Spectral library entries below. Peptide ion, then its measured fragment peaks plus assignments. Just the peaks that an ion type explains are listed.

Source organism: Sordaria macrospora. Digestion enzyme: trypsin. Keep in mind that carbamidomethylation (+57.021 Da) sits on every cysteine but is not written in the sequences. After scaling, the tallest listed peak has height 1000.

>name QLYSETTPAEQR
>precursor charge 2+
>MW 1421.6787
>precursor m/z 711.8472
Product m/z|Rel. Int.|Ion
101.071|24|a1
102.056|14|imm E
136.076|466|imm Y
175.119|98|y1
199.071|83|internal SE-H2O
214.155|514|a2
217.082|50|internal SE
223.109|63|internal YS-CO
224.139|248|b2-H2O
225.124|56|b2-NH3
233.092|52|internal YS-H2O
242.149|287|b2
251.103|45|internal YS
286.149|21|y2-NH3
300.119|21|internal SET-H2O
303.177|240|y2
318.130|20|internal SET
362.134|10|internal YSE-H2O
380.144|13|internal YSE
387.204|74|b3-H2O
388.185|98|b3-NH3
405.214|136|b3
432.221|30|y3
474.239|22|b4-H2O
475.221|63|b4-NH3
503.255|16|y4
583.281|82|y5-NH3
600.310|771|y5
603.278|46|b5-H2O
684.326|15|y6-NH3
701.357|285|y6
702.838|210|p-H2O++
704.318|17|b6-H2O
705.310|17|b6-NH3
802.405|672|y7
805.373|19|b7-H2O
913.438|74|y8-H2O
931.447|310|y8
974.450|17|b9-NH3
1000.467|66|y9-H2O
1018.483|768|y9
1102.494|25|b10-H2O
1163.521|32|y10-H2O
1181.547|1000|y10
1294.619|45|y11
Confidence in the match: very high

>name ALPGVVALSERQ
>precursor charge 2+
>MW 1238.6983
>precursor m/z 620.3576
Product m/z|Rel. Int.|Ion
86.097|104|imm L/I
127.087|44|internal PG-CO
147.077|35|y1
155.082|492|internal PG
157.134|230|a2
185.129|81|b2
199.145|19|internal VV
254.150|643|internal PGV
286.150|12|y2-NH3
303.176|55|y2
339.202|18|b4
353.219|253|internal PGVV
410.276|46|a5
424.257|169|internal PGVVA
432.222|69|y3
438.271|56|b5
509.343|33|a6
519.251|306|y4
528.296|373|y10++
537.340|52|b6
632.335|406|y5
703.374|1000|y6
802.442|918|y7
901.510|154|y8
958.534|359|y9
1055.585|329|y10
Confidence in the match: very high

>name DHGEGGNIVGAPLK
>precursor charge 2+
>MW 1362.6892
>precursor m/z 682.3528
Product m/z|Rel. Int.|Ion
110.068|85|imm H
129.102|96|y1-H2O
130.087|81|y1-NH3
147.113|189|y1
183.149|96|internal PL-CO
195.088|20|internal HG
211.144|80|internal PL
225.098|184|a2
226.118|16|internal GAP
235.081|63|b2-H2O
253.093|1000|b2
260.198|67|y2
292.104|52|b3-H2O
310.114|189|b3
339.239|41|y3-H2O
357.249|682|y3
390.670|16|b8++
411.161|15|a4
421.147|38|b4-H2O
428.287|91|y4
439.155|118|b4
468.710|39|b10++
485.308|309|y5
496.179|20|b5
553.197|17|b6
584.377|145|y6
609.296|12|b13++
624.837|176|y13++
650.214|11|b7-NH3
667.240|118|b7
673.345|128|p-H2O++
673.836|19|p-NH3++
697.460|43|y7
762.312|43|b8-H2O
780.324|172|b8
811.505|23|y8
851.393|15|a9
861.387|33|b9-H2O
862.356|14|b9-NH3
868.513|61|y9
879.393|113|b9
918.403|38|b10-H2O
925.546|281|y10
936.415|113|b10
979.460|24|a11
989.436|62|b11-H2O
1007.450|364|b11
1036.567|23|y11-H2O
1054.587|159|y11
1093.592|14|y12-H2O
1111.603|941|y12
1217.586|20|b13
Confidence in the match: very high